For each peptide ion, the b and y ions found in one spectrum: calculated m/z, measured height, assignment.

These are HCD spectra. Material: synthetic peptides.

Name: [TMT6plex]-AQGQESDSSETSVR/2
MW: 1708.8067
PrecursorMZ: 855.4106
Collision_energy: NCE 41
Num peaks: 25
175.119 79 y1
274.187 12 y2
301.207 70 b1
361.219 13 y3
429.266 50 b2
462.267 47 y4
486.287 19 b3
591.310 6 y5
614.346 37 b4
678.342 10 y6
743.389 31 b5
765.374 100 y7
830.421 12 b6
880.401 8 y8
945.448 40 b7
967.433 20 y9
1032.479 12 b8
1096.475 8 y10
1119.512 9 b9
1224.534 3 y11
1248.554 9 b10
1281.555 18 y12
1349.602 3 b11
1409.614 7 y13
1436.634 2 b12

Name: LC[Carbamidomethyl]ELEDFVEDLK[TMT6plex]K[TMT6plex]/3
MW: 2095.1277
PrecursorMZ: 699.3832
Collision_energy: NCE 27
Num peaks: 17
274.122 38 b2
367.270 4 y2^2+
376.276 8 y1
403.165 36 b3
423.812 13 y3^2+
481.326 13 y4^2+
516.249 10 b4
545.847 38 y5^2+
595.381 36 y6^2+
645.291 6 b5
668.916 37 y7^2+
726.429 74 y8^2+
760.318 2 b6
790.950 85 y9^2+
847.492 68 y10^2+
912.014 100 y11^2+
992.029 8 y12^2+

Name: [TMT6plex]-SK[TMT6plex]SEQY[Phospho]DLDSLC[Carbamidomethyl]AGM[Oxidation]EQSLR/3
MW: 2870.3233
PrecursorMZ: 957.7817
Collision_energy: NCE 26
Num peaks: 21
175.119 11 y1
375.235 5 y3
381.250 5 b3^2+
445.771 15 b4^2+
509.800 11 b5^2+
631.315 8 b6^2+
688.829 59 b7^2+
745.371 36 b8^2+
779.372 5 y6
802.884 100 b9^2+
836.393 17 y7
846.400 21 b10^2+
902.942 26 b11^2+
982.957 28 b12^2+
1018.476 26 b13^2+
1046.987 11 b14^2+
1067.461 28 y9
1180.545 10 y10
1267.577 23 y11
1382.604 8 y12
1495.688 11 y13

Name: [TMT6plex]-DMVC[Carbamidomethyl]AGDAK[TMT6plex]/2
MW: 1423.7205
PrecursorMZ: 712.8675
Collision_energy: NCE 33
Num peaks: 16
345.197 43 b1
376.276 17 y1
447.313 100 y2
476.238 37 b2
562.340 6 y3
575.306 38 b3
619.361 18 y4
690.398 21 y5
735.337 22 b4
806.374 13 b5
850.429 37 y6
863.395 6 b6
949.497 17 y7
978.422 65 b7
1049.459 11 b8
1080.538 23 y8

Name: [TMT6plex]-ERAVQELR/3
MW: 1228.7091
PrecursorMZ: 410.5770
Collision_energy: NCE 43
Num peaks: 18
175.119 100 y1
258.161 35 b2^2+
288.203 90 y2
293.679 11 b3^2+
343.213 16 b4^2+
359.213 21 b1
407.243 40 b5^2+
417.246 17 y3
436.259 7 y7^2+
471.764 22 b6^2+
515.314 2 b2
545.304 34 y4
586.351 2 b3
644.373 14 y5
685.419 4 b4
715.410 17 y6
813.478 3 b5
942.521 2 b6